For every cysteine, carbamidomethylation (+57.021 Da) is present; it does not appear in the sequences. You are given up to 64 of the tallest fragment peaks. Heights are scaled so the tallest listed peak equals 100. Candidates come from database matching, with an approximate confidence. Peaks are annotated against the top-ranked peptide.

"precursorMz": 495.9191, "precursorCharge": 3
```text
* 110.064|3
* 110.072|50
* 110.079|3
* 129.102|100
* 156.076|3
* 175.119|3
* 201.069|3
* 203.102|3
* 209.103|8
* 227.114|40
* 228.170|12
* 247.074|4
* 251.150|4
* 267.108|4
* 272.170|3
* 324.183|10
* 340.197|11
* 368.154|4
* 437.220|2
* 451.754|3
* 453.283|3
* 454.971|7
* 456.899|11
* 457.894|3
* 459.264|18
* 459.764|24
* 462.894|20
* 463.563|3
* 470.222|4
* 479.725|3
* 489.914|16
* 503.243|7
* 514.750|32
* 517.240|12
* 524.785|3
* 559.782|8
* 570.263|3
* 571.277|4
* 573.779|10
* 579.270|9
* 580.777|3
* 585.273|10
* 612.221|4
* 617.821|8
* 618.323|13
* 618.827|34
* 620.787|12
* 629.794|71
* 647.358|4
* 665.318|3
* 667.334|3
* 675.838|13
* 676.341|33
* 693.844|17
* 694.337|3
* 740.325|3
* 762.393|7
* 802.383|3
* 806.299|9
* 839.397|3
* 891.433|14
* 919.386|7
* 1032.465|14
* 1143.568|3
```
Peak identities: 110.07 -> Imm-H, 209.10 -> y2-18, 227.11 -> y2, 228.17 -> b2, 251.15 -> internal HI, 267.11 -> internal EH, 324.18 -> y6^2, 340.20 -> y3, 368.15 -> internal TEH, 437.22 -> y8-18^2, 453.28 -> y4, 462.89 -> y12^3, 489.91 -> parent-18^3, 514.75 -> y9^2, 517.24 -> b9^2, 570.26 -> y10-18^2, 573.78 -> b10^2, 579.27 -> y10^2, 620.79 -> y11-18^2, 629.79 -> y11^2, 647.36 -> y6, 693.84 -> y12^2, 762.39 -> y7, 839.40 -> b7, 891.43 -> y8
ID: VKTEHEDGHILHA
Chance of being right: 99%
Modified residues: none
Mass error: -1.2 ppm
Share of listed intensity explained: 49%
Bonds covered: 10 of 12
Neutral mass: 1484.735 Da
Order taken from the database: G8-H9, H12-A13

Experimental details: Source species: Homo sapiens. Fragmentation technique: HCD.